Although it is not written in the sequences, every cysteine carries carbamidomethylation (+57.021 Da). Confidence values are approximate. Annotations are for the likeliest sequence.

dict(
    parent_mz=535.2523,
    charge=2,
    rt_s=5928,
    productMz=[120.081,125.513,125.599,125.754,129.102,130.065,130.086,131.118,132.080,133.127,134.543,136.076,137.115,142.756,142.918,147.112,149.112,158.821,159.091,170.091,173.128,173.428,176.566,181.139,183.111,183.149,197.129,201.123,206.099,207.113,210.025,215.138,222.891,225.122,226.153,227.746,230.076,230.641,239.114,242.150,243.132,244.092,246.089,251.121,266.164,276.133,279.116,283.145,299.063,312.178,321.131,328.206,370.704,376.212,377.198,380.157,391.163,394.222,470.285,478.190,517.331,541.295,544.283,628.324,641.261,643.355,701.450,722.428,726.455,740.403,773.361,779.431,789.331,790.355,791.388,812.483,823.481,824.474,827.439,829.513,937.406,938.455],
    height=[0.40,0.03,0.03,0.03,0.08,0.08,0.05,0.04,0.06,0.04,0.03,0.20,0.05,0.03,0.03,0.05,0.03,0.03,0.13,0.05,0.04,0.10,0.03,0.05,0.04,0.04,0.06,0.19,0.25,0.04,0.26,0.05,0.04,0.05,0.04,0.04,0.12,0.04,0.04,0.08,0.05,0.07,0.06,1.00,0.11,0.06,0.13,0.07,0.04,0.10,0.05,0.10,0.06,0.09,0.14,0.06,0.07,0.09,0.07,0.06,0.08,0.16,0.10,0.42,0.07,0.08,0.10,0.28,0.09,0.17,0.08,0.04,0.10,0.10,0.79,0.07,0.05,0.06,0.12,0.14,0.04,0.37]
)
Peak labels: 120.081 = immonium F, 133.127 = y1-H2O, 136.076 = immonium Y, 244.092 = int. QD, 251.121 = a2, 266.164 = y2, 276.133 = int. FQ, 279.116 = b2, 376.212 = y3-H2O, 377.198 = y3-NH3, 391.163 = int. FQD, 394.222 = y3, 478.190 = int. SFQD, 541.295 = y4, 628.324 = y5, 791.388 = y6, 938.455 = y7
Peptide: MFYSFQDK[+4.0251]
How sure: 99%
Mods: a SILAC label on K8; Chemical formula: C50H64[2H]4N10O14S; Theoretical neutral mass: 1068.4888 Da; Mass error: +1.1 ppm; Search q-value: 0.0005; Precursor neutral mass: 1068.490 Da; Order taken from the database: D7-K8

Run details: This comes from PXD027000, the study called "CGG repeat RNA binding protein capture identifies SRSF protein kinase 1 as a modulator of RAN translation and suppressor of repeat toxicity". The sample analysed here came from Homo sapiens. Enzyme used for proteolysis: trypsin. Precursors were fragmented using HCD; instrument: Orbitrap Fusion.